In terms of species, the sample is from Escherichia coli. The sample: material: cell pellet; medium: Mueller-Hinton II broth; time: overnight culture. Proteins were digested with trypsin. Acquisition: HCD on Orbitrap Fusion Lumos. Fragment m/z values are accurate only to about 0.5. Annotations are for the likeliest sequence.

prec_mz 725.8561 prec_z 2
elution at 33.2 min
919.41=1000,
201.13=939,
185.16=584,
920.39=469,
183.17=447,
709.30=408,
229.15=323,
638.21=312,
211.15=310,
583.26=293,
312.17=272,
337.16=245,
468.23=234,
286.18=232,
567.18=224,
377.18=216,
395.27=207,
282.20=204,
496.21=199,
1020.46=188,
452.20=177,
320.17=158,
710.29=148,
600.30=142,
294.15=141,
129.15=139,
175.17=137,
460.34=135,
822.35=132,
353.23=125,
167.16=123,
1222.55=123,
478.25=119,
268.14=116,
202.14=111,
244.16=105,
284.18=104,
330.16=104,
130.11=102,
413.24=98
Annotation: y2 337.16; y3 452.20; y4 567.18; y5 638.21; y6 709.30; y7 822.35; y8 919.41; y8²⁺ 460.34; y9 1020.46; y11 1222.55; b2 229.15; b3 330.16; y1-H2O 129.15; y2-NH3 320.17; b2-H2O 211.15; b3-H2O 312.17; b4-H2O 413.24; a2 201.13; y6 13C 710.29; y8 13C 920.39
Best hit: EVTTTPLAADDW[Trp->Kynurenin]K (confidence 90%)
Chemical formula: C63H99N15O24; Calculated mass: 1449.6987 Da; Mass error: -0.8 ppm; Cleavages seen: 10 of 12; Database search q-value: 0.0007; Protein: Adenylosuccinate synthetase (purA, P0A7D6); Measured neutral mass: 1449.698 Da; Stretches of unproven order: E1-V2, W12-K13